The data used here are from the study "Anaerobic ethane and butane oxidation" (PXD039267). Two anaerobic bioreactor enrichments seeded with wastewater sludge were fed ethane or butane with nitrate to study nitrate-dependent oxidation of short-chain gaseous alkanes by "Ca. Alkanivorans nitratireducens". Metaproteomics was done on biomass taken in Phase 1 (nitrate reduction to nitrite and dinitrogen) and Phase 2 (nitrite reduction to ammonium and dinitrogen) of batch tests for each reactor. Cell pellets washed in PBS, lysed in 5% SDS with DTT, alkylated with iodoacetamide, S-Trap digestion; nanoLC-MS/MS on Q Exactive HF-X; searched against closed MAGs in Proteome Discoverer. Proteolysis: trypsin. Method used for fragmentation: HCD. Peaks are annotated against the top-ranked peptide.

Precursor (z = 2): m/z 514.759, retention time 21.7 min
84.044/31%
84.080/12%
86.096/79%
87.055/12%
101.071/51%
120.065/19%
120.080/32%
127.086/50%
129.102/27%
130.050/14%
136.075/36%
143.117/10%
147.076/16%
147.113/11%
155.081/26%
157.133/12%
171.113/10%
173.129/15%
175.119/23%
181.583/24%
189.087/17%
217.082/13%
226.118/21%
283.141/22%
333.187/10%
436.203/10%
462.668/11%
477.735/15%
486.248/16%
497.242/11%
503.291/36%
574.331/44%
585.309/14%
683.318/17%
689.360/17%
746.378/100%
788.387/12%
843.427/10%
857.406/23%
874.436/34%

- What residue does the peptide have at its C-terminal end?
  Arginine [R].

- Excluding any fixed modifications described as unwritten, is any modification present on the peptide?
  No.

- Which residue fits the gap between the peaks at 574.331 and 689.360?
  The peaks are 115.029 apart, matching aspartate (D) with residue mass 115.027.

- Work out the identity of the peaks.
  175.119 is y1+ | 333.187 is y3+ | 503.291 is y5+ | 574.331 is y6+ | 689.360 is y7+ | 746.378 is y8+ | 874.436 is y9+ | 486.248 is y10++ | 155.081 is b2+ | 283.141 is b3+ | 857.406 is y9-NH3+ | 477.735 is y10-NH3++ | 127.086 is a2+ | 143.117 is GL-CO internal | 171.113 is GL internal | 226.118 is PQ internal | 84.044 is Q-NH3 immonium | 86.096 is L/I immonium | 101.071 is Q immonium

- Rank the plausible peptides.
  GPQGDAGLTGR
Match confidence: 0.99

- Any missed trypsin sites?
  Missed cleavages: none.